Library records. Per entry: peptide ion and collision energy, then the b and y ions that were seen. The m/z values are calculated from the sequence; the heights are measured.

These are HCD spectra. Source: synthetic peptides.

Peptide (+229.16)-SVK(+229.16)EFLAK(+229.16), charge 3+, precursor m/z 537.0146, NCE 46
317.202	100	b1
376.276	88	y1
387.268	18	b3²⁺
416.271	54	b2
447.313	99	y2
451.789	82	b4²⁺
525.323	55	b5²⁺
560.397	52	y3
581.865	20	b6²⁺
597.387	8	y6²⁺
646.921	5	y7²⁺
707.465	45	y4
773.529	10	b3
836.508	31	y5
902.571	16	b4
1049.640	15	b5

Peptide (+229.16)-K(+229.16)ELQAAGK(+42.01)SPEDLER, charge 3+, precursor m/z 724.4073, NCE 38
175.119	47	y1
304.162	4	y2
358.739	53	b2²⁺
379.688	8	y6²⁺
415.281	34	b3²⁺
417.246	61	y3
479.310	100	b4²⁺
514.829	61	b5²⁺
532.273	15	y4
550.347	40	b6²⁺
578.858	21	b7²⁺
661.315	7	y5
663.911	51	b8²⁺
707.427	33	b9²⁺
716.471	12	b2
758.368	39	y6
820.475	6	b11²⁺
829.555	7	b3
845.400	39	y7
877.988	25	b12²⁺
957.613	10	b4
999.051	10	b14²⁺
1015.505	10	y8
1028.651	13	b5
1072.527	38	y9
1099.688	7	b6
1143.564	24	y10
1156.709	5	b7
1214.601	21	y11
1342.660	5	y12

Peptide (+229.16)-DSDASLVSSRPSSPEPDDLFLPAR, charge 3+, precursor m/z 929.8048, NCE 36
175.119	24	y1
343.209	19	y3
345.197	18	b1
432.229	5	b2
456.293	8	y4
522.280	3	y9²⁺
547.256	42	b3
603.361	6	y5
618.293	9	b4
624.325	32	b10²⁺
635.327	2	y11²⁺
705.325	21	b5
716.445	74	y6
759.883	11	b13²⁺
770.886	2	y14²⁺
808.410	2	b14²⁺
818.409	29	b6
831.472	43	y7
848.936	1	y15²⁺
872.931	45	b15²⁺
892.452	4	y16²⁺
917.478	26	b7
935.968	5	y17²⁺
946.499	2	y8
978.971	31	b17²⁺
985.503	5	y18²⁺
1004.510	7	b8
1036.484	100	b18²⁺
1042.045	3	y19²⁺
1043.552	41	y9
1085.561	6	y20²⁺
1091.542	4	b9
1093.026	25	b19²⁺
1121.079	41	y21²⁺
1166.561	27	b20²⁺
1172.595	4	y10
1178.593	5	y22²⁺
1222.109	24	y23²⁺
1223.103	20	b21²⁺
1247.643	2	b10
1269.647	25	y11
1271.629	3	b22²⁺
1307.148	14	b23²⁺
1356.679	5	y12
1443.711	4	y13
1540.764	29	y14

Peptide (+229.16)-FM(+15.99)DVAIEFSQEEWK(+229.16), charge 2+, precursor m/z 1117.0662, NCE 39
376.276	100	y1
377.239	50	b1
524.274	6	b2
562.355	85	y2
639.301	38	b3
691.398	34	y3
738.369	15	b4
809.406	22	b5
820.440	18	y4
922.491	7	b6
948.499	12	y5
1035.531	21	y6
1051.533	7	b7
1182.599	16	y7
1311.642	12	y8
1424.726	9	y9
1495.763	6	y10
1594.831	6	y11